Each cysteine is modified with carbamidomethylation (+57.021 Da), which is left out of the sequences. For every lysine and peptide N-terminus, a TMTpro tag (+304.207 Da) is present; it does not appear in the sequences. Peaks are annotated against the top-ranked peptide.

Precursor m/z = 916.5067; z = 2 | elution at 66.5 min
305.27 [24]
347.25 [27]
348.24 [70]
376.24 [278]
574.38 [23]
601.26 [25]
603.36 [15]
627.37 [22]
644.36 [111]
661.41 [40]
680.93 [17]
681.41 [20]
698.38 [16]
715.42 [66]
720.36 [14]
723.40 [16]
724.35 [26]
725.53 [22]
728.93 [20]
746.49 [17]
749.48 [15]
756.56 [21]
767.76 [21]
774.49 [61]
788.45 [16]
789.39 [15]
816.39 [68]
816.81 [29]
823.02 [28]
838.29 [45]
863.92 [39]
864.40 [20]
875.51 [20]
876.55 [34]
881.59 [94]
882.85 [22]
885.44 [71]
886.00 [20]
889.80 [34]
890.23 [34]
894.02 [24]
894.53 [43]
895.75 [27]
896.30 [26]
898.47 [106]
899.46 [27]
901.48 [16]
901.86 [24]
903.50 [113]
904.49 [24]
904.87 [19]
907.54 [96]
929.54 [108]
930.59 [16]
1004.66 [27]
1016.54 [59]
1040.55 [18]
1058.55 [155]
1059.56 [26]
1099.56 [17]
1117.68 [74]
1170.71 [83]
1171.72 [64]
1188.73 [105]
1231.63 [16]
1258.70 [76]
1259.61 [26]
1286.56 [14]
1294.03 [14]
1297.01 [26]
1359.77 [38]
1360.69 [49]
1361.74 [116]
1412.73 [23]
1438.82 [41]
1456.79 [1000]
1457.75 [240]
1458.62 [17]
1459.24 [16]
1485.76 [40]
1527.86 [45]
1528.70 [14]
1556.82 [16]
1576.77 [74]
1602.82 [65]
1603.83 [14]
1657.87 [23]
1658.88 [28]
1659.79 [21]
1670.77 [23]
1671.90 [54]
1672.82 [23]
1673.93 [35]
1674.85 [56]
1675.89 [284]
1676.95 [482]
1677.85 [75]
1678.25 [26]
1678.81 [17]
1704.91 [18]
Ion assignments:
| m/z | ion |
|---|---|
| 347.25 | y3 +ATR |
| 644.36 | y6 +PAE |
| 715.42 | y7 +A |
| 816.39 | y8 +T |
| 929.54 | y9 +L |
| 1058.55 | y10 +E |
| 1258.70 | y12 +SI |
| 1359.77 | y13 +T |
| 1456.79 | y14 +P |
| 728.93 | y14^2 |
| 376.24 | b1 +A |
| 574.38 | b3 +PT |
| 661.41 | b4 +S |
| 774.49 | b5 +I |
| 903.50 | b6 +E |
| 1016.54 | b7 +L |
| 1117.68 | b8 +T |
| 1188.73 | b9 +A |
| 1485.76 | b12 +PAE |
| 1657.87 | b14 +AT |
| 627.37 | y6-NH3 |
| 1040.55 | y10-H2O |
| 1438.82 | y14-H2O |
| 756.56 | b5-H2O |
| 885.44 | b6-H2O |
| 1170.71 | b9-H2O |
| 348.24 | a1 |
| 875.51 | a6 |
| 907.54 | parent-H2O^2 |
| 904.49 | b6+i |
| 930.59 | y9+i |
| 1059.56 | y10+i |
| 1259.61 | y12+i |
| 1457.75 | y14+i |
| 1658.88 | b14+i |
Proposed peptide: APTSIELTAPAEATR - 0.99
Molecular formula: C73[13C]7H135N19[15N]2O27
Calculated mass: 1831.0012 Da
Precursor mass error: -1.3 ppm
Explained intensity: 55%
Cleavages seen: 11 of 14
Species: Streptomyces formicae
Precursor neutral mass: 1830.999 Da
Order not fixed by the main ion series: P10-E12, A13-T14

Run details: Organism of origin: Streptomyces formicae. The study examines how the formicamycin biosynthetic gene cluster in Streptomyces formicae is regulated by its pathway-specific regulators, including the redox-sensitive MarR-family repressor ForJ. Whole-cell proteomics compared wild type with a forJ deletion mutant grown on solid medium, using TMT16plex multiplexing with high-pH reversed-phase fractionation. Sample details: material: whole-cell biomass; medium: SFM agar; time: 5 days growth. Protease: trypsin. Fragmentation: CID; instrument: Orbitrap Eclipse. Fragments were measured at unit resolution, so match them within 0.5 m/z.